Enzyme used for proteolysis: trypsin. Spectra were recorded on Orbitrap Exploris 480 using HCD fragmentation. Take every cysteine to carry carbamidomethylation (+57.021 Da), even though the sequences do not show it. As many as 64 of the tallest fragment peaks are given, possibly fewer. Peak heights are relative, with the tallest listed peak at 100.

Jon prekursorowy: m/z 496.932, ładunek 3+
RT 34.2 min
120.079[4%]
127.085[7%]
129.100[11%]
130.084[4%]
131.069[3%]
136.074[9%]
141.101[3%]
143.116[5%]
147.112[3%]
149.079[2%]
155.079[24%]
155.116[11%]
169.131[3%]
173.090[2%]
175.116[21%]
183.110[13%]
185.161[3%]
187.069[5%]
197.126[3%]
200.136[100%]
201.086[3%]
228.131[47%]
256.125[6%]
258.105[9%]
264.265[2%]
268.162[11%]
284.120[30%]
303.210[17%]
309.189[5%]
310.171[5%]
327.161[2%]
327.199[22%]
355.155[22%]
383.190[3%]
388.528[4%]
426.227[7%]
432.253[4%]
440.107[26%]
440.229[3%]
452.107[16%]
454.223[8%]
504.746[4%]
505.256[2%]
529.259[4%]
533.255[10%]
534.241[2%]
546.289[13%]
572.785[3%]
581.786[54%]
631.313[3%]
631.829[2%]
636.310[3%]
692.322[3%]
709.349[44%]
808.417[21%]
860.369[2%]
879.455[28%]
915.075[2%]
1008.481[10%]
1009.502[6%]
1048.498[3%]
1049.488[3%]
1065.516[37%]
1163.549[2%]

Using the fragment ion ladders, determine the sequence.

With a charge of 3+, the precursor at m/z 496.932 amounts to 1487.774 Da as a neutral molecule.

In the y series, reading runs from the C-terminus and begins at water plus a proton (19.018):
y1 175.116: +156.098 = R
y2 303.210: +128.094 = K
y3 432.253: +129.043 = E
y4 546.289: +114.036 = N
y5 709.349: +163.060 = Y
y6 808.417: +99.068 = V
y7 879.455: +71.038 = A
y? 1065.516: +186.061 = tentatively W, or A + D, or E + G, order unknown
How far from the last y ion to MH+? 423.27 = residues not identified by this step

b ions, from the N-terminus, starting at a proton (1.007):
b2 228.131: +227.124 = tentatively A + R, or L/I + N, or Q + V, order unknown
b3 327.199: +99.068 = V

Between the cleavages of b 327.199 and y 1065.516, by the precursor mass: 97.07 = P

From these steps alone: {227.124}VP{186.061}AVYNEKR.

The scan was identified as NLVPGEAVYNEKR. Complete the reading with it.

NL weighs 227.127, for the gap of 227.124.
GE weighs 186.064, for the gap of 186.061.
The peptide's calculated mass is 1487.773 Da.

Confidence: high
Peak identities: 127.085 int(PG-CO), 136.074 immonium Y, 155.079 int(PG), 169.131 int(VP-CO), 173.090 int(EA-CO), 175.116 y1+, 187.069 int(GE), 197.126 int(VP), 200.136 a2+, 201.086 int(EA), 228.131 b2+, 258.105 int(GEA), 284.120 int(PGE), 303.210 y2+, 309.189 b3-H2O+, 310.171 b3-NH3+, 327.199 b3+, 355.155 int(PGEA), 383.190 int(VPGE), 432.253 y3+, 440.229 y7++, 454.223 int(PGEAV), 504.746 y8++, 529.259 y4-NH3+, 533.255 y9++, 546.289 y4+, 572.785 y10-H2O++, 581.786 y10++, 631.313 y11++, 692.322 y5-NH3+, 709.349 y5+, 808.417 y6+, 879.455 y7+, 1048.498 y9-NH3+, 1065.516 y9+